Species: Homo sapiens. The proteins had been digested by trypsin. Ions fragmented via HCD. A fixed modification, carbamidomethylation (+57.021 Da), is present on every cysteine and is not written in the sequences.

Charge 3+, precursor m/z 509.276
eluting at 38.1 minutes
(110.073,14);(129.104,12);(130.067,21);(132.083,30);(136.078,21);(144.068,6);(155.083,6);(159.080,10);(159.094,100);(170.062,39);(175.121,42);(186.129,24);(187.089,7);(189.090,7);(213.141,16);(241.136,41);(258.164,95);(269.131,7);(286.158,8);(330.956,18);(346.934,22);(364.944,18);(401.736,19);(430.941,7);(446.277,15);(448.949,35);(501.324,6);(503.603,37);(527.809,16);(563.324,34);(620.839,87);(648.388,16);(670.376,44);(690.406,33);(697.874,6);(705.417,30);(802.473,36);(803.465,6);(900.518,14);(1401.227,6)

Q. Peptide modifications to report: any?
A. No, nothing to report.

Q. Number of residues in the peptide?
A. 13 residues in total.

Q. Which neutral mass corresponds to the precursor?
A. Result 1524.806 Da; calc: (m/z − 1.00728) × 3.

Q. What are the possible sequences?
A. WVDAHARPFGTIR, high, 99%

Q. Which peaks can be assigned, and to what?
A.
mz,ion
110.073,H immonium
159.080,int(GT)
159.094,W immonium
175.121,y1
258.164,a2
286.158,b2
446.277,y4
503.603,p-NH3^3
527.809,y9^2
563.324,y10^2
620.839,y11^2
670.376,y12^2
690.406,y6
900.518,y8-NH3

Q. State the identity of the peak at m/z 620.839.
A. Ion: y11^2. m/z: 620.839. Corresponds to the last 11 residues (DAHARPFGTIR), charge 2+.